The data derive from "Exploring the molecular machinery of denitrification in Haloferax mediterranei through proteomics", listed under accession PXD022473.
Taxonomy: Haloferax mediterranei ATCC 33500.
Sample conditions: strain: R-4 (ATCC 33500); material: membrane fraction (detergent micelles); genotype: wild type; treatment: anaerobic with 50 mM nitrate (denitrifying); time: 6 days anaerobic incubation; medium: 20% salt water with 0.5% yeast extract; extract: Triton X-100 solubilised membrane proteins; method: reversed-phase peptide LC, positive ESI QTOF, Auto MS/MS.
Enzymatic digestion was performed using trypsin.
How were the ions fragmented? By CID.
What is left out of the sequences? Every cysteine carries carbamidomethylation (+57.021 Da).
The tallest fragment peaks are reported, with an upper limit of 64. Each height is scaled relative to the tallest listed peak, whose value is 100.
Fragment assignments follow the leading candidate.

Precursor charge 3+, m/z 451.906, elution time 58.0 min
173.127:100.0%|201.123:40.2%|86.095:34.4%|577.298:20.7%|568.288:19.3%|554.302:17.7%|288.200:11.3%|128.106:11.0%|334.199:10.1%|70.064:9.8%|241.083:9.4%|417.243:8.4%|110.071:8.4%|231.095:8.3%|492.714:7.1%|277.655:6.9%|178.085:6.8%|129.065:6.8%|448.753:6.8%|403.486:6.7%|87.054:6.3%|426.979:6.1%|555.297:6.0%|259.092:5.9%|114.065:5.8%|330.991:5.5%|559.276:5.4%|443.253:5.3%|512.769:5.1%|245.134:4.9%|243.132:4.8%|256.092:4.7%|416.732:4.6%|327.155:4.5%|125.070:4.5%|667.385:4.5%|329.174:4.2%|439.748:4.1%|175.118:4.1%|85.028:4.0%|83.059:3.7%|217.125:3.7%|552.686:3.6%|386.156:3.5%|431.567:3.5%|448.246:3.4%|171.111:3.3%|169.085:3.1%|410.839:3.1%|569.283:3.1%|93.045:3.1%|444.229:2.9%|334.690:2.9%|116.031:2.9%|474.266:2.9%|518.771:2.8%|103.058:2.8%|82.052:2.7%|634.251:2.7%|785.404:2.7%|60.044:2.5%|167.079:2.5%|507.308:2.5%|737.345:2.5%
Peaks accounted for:
175.118 y1+ +R
288.200 y2+ +I
417.243 y3+ +E
554.302 y4+ +H
277.655 y4++
667.385 y5+ +L
334.199 y5++
448.246 y7++ +LD
512.769 y8++ +E
577.298 y9++ +E
201.123 b2+ +SI
568.288 y9-H2O++
60.044 a1+
173.127 a2+
231.095 int EE-CO
241.083 int EE-H2O
243.132 int IE
259.092 int EE
86.095 imm. L/I
110.071 imm. H
Best match: SIEELDLHEIR (0.99)
PTMs: none
Monoisotopic mass: 1352.6936 Da
Bond coverage: 8 of 10
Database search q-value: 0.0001
Taxon: Haloferax mediterranei
Observed mass: 1352.696 Da